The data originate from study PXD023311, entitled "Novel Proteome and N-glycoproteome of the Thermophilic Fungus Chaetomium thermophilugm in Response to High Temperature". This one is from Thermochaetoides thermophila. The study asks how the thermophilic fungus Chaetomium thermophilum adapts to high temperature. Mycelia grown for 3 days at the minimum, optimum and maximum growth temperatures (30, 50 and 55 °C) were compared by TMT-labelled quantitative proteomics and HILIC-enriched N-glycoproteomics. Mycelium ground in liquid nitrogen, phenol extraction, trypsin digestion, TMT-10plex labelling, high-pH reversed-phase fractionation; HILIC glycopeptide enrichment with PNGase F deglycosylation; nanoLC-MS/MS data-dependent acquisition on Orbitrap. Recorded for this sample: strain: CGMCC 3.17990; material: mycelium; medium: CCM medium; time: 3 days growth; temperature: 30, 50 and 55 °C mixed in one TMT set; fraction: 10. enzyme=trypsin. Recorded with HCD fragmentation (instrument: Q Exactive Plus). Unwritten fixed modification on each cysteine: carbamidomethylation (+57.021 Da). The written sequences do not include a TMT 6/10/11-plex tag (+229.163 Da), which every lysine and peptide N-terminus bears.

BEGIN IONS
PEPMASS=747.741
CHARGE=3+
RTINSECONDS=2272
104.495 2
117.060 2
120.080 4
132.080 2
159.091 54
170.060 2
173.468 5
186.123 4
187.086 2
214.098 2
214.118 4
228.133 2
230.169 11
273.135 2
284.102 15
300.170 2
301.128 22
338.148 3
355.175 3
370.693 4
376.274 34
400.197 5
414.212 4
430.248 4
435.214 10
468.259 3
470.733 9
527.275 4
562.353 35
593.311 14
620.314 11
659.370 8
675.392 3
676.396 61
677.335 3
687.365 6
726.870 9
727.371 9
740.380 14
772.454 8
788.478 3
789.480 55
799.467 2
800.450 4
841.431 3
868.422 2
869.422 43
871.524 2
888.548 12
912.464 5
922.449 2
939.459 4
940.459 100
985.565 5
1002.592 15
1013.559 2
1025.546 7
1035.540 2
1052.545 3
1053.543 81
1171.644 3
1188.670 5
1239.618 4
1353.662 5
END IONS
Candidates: {"AEYFEAIWNVINWK": "confident, 99%"}
Modifications: only the fixed ones
Elemental formula: C103[13C]8H159N21[15N]2O26
Theoretical neutral mass: 2240.2036 Da
Explained intensity: 83%
Cleavages seen: 12 of 13
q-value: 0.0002
From protein: Superoxide dismutase (CTHT_0019550, G0S339)
Location: 205-218
Measured neutral mass: 2240.201 Da
Order taken from the database: A1-E2
Peaks accounted for: y1 = 376.274, y2 = 562.353, y3 = 676.396, y4 = 789.480, y5 = 888.548, y6 = 1002.592, y7 = 1188.670, b2 = 430.248, b3 = 593.311, b4 = 740.380, b5 = 869.422, b6 = 940.459, b7 = 1053.543, b8 = 1239.618, b9 = 1353.662, y3-NH3 = 659.370, y4-NH3 = 772.454, y5-NH3 = 871.524, y6-NH3 = 985.565, y7-NH3 = 1171.644, b6-H2O = 922.449, b7-H2O = 1035.540, a5 = 841.431, a6 = 912.464, a7 = 1025.546, int. NV-CO = 186.123, int. NV = 214.118, int. IN = 228.133, int. WN-CO = 273.135, int. IW = 300.170, int. WN = 301.128, int. WNV = 400.197, int. IWN = 414.212, imm F = 120.080, imm W = 159.091, whole tag = 230.169